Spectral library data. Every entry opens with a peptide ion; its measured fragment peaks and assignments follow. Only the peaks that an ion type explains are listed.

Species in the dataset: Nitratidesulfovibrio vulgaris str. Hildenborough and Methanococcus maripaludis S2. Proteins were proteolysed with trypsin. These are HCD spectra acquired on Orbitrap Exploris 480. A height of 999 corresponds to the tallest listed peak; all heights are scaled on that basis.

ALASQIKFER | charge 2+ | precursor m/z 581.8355
- {101.072, 66} <imm(Q)>
- {102.056, 34} <imm(E)>
- {120.082, 36} <imm(F)>
- {129.114, 37} <imm(R)>
- {157.134, 736} <a2>
- {159.077, 46} <internal-AS>
- {175.120, 218} <y1>
- {185.129, 617} <b2>
- {216.098, 50} <internal-SQ>
- {242.189, 38} <internal-IK>
- {256.167, 192} <b3>
- {287.137, 85} <y2-NH3>
- {304.164, 60} <y2>
- {329.184, 30} <internal-SQI>
- {343.201, 65} <b4>
- {401.733, 38} <y6-H2O^2>
- {402.223, 101} <y6-NH3^2>
- {410.741, 34} <y6^2>
- {451.232, 278} <y3>
- {453.249, 49} <b5-H2O>
- {454.255, 444} <y7^2>
- {471.263, 70} <b5>
- {480.769, 120} <y8-H2O^2>
- {489.774, 775} <y8^2>
- {537.312, 41} <y9-H2O^2>
- {546.317, 321} <y9^2>
- {562.306, 34} <y4-NH3>
- {572.834, 113} <precursor-H2O^2>
- {579.327, 508} <y4>
- {584.341, 42} <b6>
- {692.412, 491} <y5>
- {803.443, 58} <y6-NH3>
- {820.473, 302} <y6>
- {890.484, 45} <y7-NH3>
- {907.504, 686} <y7>
- {978.541, 999} <y8>
P(correct): 0.99

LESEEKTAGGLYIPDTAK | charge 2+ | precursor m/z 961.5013
- {129.103, 81} <y1-H2O>
- {130.087, 21} <y1-NH3>
- {136.076, 23} <imm(Y)>
- {147.113, 50} <y1>
- {213.088, 16} <internal-PD>
- {215.140, 35} <a2>
- {217.083, 29} <internal-ES>
- {218.151, 49} <y2>
- {240.135, 49} <internal-EK-H2O>
- {243.135, 61} <b2>
- {258.145, 25} <internal-EK>
- {296.125, 20} <internal-PDT-H2O>
- {314.136, 54} <internal-PDT>
- {319.199, 126} <y3>
- {328.115, 18} <internal-ESE-H2O>
- {330.167, 27} <b3>
- {346.126, 63} <internal-ESE>
- {385.173, 47} <internal-PDTA>
- {434.226, 36} <y4>
- {441.201, 37} <b4-H2O>
- {459.210, 47} <b4>
- {474.222, 20} <internal-SEEK>
- {513.270, 62} <y5-H2O>
- {531.279, 999} <y5>
- {558.286, 11} <b11^2>
- {560.259, 25} <a5>
- {570.241, 27} <b5-H2O>
- {588.253, 70} <b5>
- {639.818, 17} <b12^2>
- {644.364, 109} <y6>
- {667.872, 54} <y13^2>
- {698.337, 13} <b6-H2O>
- {716.349, 67} <b6>
- {723.386, 13} <y14-H2O^2>
- {732.394, 46} <y14^2>
- {789.404, 11} <a7>
- {796.912, 19} <y15^2>
- {799.389, 30} <b7-H2O>
- {807.428, 80} <y7>
- {817.398, 121} <b7>
- {831.427, 20} <y16-H2O^2>
- {840.432, 145} <y16^2>
- {860.441, 11} <a8>
- {870.425, 45} <b8-H2O>
- {888.437, 98} <b8>
- {904.956, 31} <y17^2>
- {920.515, 31} <y8>
- {945.460, 34} <b9>
- {952.492, 100} <precursor-H2O^2>
- {977.535, 54} <y9>
- {1002.480, 22} <b10>
- {1016.540, 11} <y10-H2O>
- {1034.556, 202} <y10>
- {1087.564, 19} <a11>
- {1097.560, 15} <b11-H2O>
- {1105.593, 178} <y11>
- {1115.563, 70} <b11>
- {1188.630, 21} <y12-H2O>
- {1206.641, 266} <y12>
- {1260.612, 23} <b12-H2O>
- {1278.627, 107} <b12>
- {1334.738, 82} <y13>
- {1363.722, 31} <a13>
- {1373.697, 53} <b13-H2O>
- {1391.712, 238} <b13>
- {1463.783, 33} <y14>
- {1603.800, 30} <b15>
- {1679.858, 12} <y16>
P(correct): 0.99

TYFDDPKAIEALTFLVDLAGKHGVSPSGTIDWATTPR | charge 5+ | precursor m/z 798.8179
- {120.081, 237} <imm(F)>
- {136.077, 79} <imm(Y)>
- {157.135, 102} <internal-AI-CO>
- {159.092, 526} <imm(W)>
- {185.129, 125} <internal-AI>
- {229.120, 58} <y4-NH3^2>
- {237.124, 999} <a2>
- {265.119, 347} <b2>
- {272.174, 128} <y2>
- {274.120, 65} <internal-DW-CO>
- {302.116, 67} <internal-DW>
- {314.172, 75} <internal-AIE>
- {357.685, 82} <y6-NH3^2>
- {366.198, 62} <y6^2>
- {373.223, 138} <y3>
- {378.129, 105} <internal-FDD>
- {474.270, 772} <y4>
- {545.307, 782} <y5>
- {571.274, 59} <internal-PSGTID>
- {626.298, 116} <b11^2>
- {642.231, 103} <b5>
- {651.333, 75} <y12^2>
- {682.848, 53} <b12^2>
- {724.358, 180} <b13-H2O^2>
- {731.387, 488} <y6>
- {733.375, 129} <b13^2>
- {793.419, 75} <y23^3>
- {828.409, 65} <y7-H2O>
- {846.416, 587} <y7>
- {959.516, 102} <y8>
- {960.505, 61} <y19-H2O^2>
- {969.513, 91} <y19^2>
- {1074.566, 58} <y21-H2O^2>
- {1083.569, 108} <y21^2>
- {1087.230, 420} <b31^3>
- {1124.573, 51} <y22-NH3^2>
- {1133.103, 85} <y22^2>
- {1133.595, 132} <y22^2 13C>
- {1180.575, 52} <b10>
- {1189.621, 69} <y23^2>
- {1251.586, 84} <b11>
- {1301.684, 69} <b24^2>
P(correct): 0.99